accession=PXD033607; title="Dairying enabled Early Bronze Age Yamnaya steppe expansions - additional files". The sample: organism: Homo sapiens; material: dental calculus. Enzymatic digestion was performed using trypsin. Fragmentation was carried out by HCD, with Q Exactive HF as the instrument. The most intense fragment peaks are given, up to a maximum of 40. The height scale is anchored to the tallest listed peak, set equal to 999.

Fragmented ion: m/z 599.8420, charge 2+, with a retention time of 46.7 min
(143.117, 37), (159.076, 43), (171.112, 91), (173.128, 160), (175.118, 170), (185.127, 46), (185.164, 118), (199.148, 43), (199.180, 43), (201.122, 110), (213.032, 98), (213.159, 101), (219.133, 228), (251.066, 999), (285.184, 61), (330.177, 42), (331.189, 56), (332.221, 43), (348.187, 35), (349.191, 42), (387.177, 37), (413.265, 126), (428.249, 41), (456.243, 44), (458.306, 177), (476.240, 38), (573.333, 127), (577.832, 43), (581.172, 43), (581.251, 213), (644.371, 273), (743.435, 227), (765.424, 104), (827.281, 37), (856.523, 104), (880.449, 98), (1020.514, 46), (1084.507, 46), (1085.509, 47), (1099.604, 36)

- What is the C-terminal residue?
  Residue: arginine (R).

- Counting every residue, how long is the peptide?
  12 residues long.

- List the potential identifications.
  VGDALVADLAVR
Confidence in the match: 99%

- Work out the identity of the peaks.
  y1 (175.118) | a5 (428.249) | b5 (456.243) | y4 (458.306) | y5 (573.333) | y6 (644.371) | y7 (743.435) | y8 (856.523) | y11 (1099.604)

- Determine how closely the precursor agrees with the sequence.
  The m/z calculates to 599.8431, so the error is -1.9 ppm.

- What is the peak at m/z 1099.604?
  m/z 1099.604 corresponds to y11, i.e. the last 11 residues (GDALVADLAVR), charge 1+.

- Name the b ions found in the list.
  b5.